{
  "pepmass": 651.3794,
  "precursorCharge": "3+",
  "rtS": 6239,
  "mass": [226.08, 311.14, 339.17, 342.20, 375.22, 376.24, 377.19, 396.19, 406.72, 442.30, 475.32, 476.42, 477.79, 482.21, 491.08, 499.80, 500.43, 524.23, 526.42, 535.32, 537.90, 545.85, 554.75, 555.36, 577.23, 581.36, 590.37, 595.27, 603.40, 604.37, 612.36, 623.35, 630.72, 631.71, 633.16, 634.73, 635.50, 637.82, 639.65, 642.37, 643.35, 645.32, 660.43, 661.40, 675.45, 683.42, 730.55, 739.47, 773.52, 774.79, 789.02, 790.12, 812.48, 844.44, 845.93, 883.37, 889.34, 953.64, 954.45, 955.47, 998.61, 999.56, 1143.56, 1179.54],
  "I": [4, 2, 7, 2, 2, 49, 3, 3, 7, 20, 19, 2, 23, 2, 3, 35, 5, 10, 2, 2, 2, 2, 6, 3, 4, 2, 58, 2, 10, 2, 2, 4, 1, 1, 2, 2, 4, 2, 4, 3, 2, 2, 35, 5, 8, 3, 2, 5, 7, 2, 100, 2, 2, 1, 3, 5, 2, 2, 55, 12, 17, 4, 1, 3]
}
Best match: [TMT6plex]-DPLGAEAAPGALGQVK[TMT6plex] (near certain)
Formula: C81[13C]8H148N20[15N]2O26
Theoretical neutral mass: 1951.1144 Da
Bonds covered: 13 of 15
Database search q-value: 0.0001
Protein match: Microprocessor complex subunit DGCR8 (DGCR8, Q8WYQ5)
Position in protein: 409-424
Taxon: Homo sapiens
Explained peaks: y1 (376.24), y1 isotope (377.19), b2 (442.30), y2 (475.32), y2 isotope (476.42), b8^2+ (477.79), y8^2+ (499.80), b10^2+ (554.75), b3 (555.36), b11^2+ (590.37), y3 (603.40), y3 isotope (604.37), b4 (612.36), y11^2+ (635.50), y4-18 (642.37), y4 (660.43), y4 isotope (661.40), b13^2+ (675.45), b5 (683.42), b14^2+ (739.47), y5 (773.52), b15^2+ (789.02), b6 (812.48), b7 (883.37), b8 (954.45), b8 isotope (955.47), y8 (998.61), y8 isotope (999.56), b11 (1179.54)

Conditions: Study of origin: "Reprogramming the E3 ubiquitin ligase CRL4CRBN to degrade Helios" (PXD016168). Derived from Homo sapiens. The protease used was trypsin. The instrument was Orbitrap Fusion Lumos, and the fragmentation method was CID. Expect fragment mass errors of up to 0.5 m/z.